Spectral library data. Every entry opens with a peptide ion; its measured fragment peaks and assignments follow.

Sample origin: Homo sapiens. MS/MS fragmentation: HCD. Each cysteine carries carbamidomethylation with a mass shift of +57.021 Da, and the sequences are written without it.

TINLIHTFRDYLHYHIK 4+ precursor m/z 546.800
110.071 ... 20 (immonium H); 120.081 ... 20 (immonium F); 129.102 ... 26 (y(1)-H2O); 130.086 ... 12 (y(1)-NH3); 136.075 ... 18 (immonium Y); 143.118 ... 3; 147.112 ... 17 (y(1)); 159.091 ... 6;
187.106 ... 4; 187.144 ... 100 (a(2)); 200.139 ... 30 (internal-IN-CO); 201.122 ... 3; 215.138 ... 13 (b(2)); 228.133 ... 18 (internal-IN); 234.143 ... 3; 251.149 ... 5 (internal-IH);
329.180 ... 5 (b(3)); 341.216 ... 5 (internal-INL); 397.252 ... 4 (y(3)); 454.974 ... 4; 489.267 ... 4; 525.946 ... 12; 532.267 ... 4; 538.268 ... 11;
543.947 ... 13 (y(12) 3+); 551.148 ... 3; 560.321 ... 3 (y(4)); 576.299 ... 3; 581.321 ... 4; 581.637 ... 4 (y(13) 3+); 581.974 ... 11; 584.974 ... 4;
593.295 ... 10; 607.844 ... 4; 622.655 ... 3; 642.380 ... 4; 651.681 ... 5; 652.005 ... 5; 652.348 ... 6; 657.344 ... 24 (y(15) 3+);
658.362 ... 4; 671.821 ... 3; 694.409 ... 10; 695.392 ... 4; 706.378 ... 5; 712.905 ... 4; 742.875 ... 4; 746.889 ... 11 (y(11) 2+);
747.383 ... 12; 758.375 ... 4; 759.363 ... 5; 806.408 ... 4 (y(12)-H2O 2+); 815.418 ... 27 (y(12) 2+); 815.916 ... 33 (y(12) 2+ 13C); 829.400 ... 12; 830.400 ... 13;
854.437 ... 15; 856.434 ... 5; 871.963 ... 22 (y(13) 2+); 876.962 ... 4; 928.486 ... 3 (y(14) 2+); 934.485 ... 6; 1015.928 ... 4; 1260.289 ... 4
Est. probability: 90%

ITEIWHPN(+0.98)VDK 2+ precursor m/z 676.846
110.072 ... 9 (immonium H); 120.081 ... 32; 120.088 ... 3; 129.102 ... 30 (y(1)-H2O); 130.086 ... 9 (y(1)-NH3); 136.067 ... 4; 136.076 ... 45; 141.784 ... 3;
142.123 ... 4; 147.113 ... 28 (y(1)); 152.595 ... 3; 155.884 ... 4; 159.091 ... 4 (immonium W); 160.513 ... 4; 171.149 ... 55; 172.072 ... 8;
175.119 ... 6; 187.144 ... 12 (a(2)); 197.129 ... 35 (b(2)-H2O); 199.144 ... 10; 199.181 ... 6; 201.123 ... 6; 207.303 ... 5; 213.087 ... 4 (internal-PN(+0.98));
215.104 ... 5 (internal-N(+0.98)V); 215.139 ... 22 (b(2)); 233.093 ... 10; 233.166 ... 12; 247.907 ... 4; 261.089 ... 6; 262.142 ... 17 (y(2)); 278.114 ... 100;
278.146 ... 6 (y(5)-H2O 2+); 314.171 ... 11; 326.171 ... 39 (b(3)-H2O); 344.184 ... 42 (b(3)); 346.179 ... 5; 361.208 ... 23 (y(3)); 384.167 ... 5; 391.199 ... 32;
399.263 ... 6; 427.186 ... 8; 457.265 ... 11 (b(4)); 530.261 ... 20 (internal-TEIW); 563.288 ... 33; 573.286 ... 78 (y(5)); 574.297 ... 11; 625.614 ... 5;
634.324 ... 20; 644.345 ... 6; 692.339 ... 21 (y(6)-H2O); 710.345 ... 36 (y(6)); 711.360 ... 8; 747.424 ... 10; 768.433 ... 22; 780.406 ... 22 (b(6));
849.413 ... 58; 896.426 ... 76 (y(7)); 962.499 ... 39; 1009.509 ... 12 (y(8)); 1075.592 ... 12; 1093.499 ... 10; 1138.553 ... 10 (y(9)); 1139.569 ... 11
Est. probability: 99%

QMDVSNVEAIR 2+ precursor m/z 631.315
110.071 ... 8; 120.081 ... 5; 129.102 ... 6; 130.086 ... 4; 136.076 ... 5; 147.113 ... 5; 156.077 ... 5; 158.092 ... 5 (y(1)-NH3);
166.097 ... 4; 167.082 ... 26; 169.097 ... 5 (internal-VS-H2O); 175.119 ... 43 (y(1)); 178.065 ... 6; 184.108 ... 20; 186.124 ... 7; 187.108 ... 17 (internal-VS);
202.082 ... 4 (internal-SN); 214.101 ... 21; 215.085 ... 8; 232.112 ... 13 (a(2)); 242.096 ... 11 (b(2)-H2O); 243.080 ... 16 (b(2)-NH3); 247.075 ... 3 (internal-MD); 260.106 ... 6 (b(2));
271.177 ... 5 (y(2)-NH3); 283.177 ... 7; 284.124 ... 4; 288.203 ... 6 (y(2)); 289.097 ... 18; 301.151 ... 5 (internal-VSN); 301.187 ... 4; 326.182 ... 78;
342.214 ... 3 (y(3)-NH3); 343.209 ... 15; 357.123 ... 21 (b(3)-H2O); 358.107 ... 23 (b(3)-NH3); 359.240 ... 19 (y(3)); 375.134 ... 6 (b(3)); 396.097 ... 5; 428.196 ... 4;
429.179 ... 12; 430.195 ... 3 (internal-SNVE); 456.190 ... 6 (b(4)-H2O); 457.180 ... 6 (b(4)-NH3); 488.282 ... 21 (y(4)); 501.230 ... 3; 506.238 ... 3; 540.287 ... 7;
587.351 ... 14 (y(5)); 597.244 ... 5; 613.288 ... 10; 614.271 ... 22; 622.308 ... 32 (precursor-H2O 2+); 667.342 ... 3; 684.368 ... 5 (y(6)-NH3); 701.394 ... 26 (y(6));
770.416 ... 3 (y(7)-H2O); 771.400 ... 6 (y(7)-NH3); 788.426 ... 100 (y(7)); 887.494 ... 29 (y(8)); 956.414 ... 3 (b(9)-H2O); 985.493 ... 4 (y(9)-NH3); 1002.521 ... 67 (y(9)); 1133.560 ... 15 (y(10))
Est. probability: 99%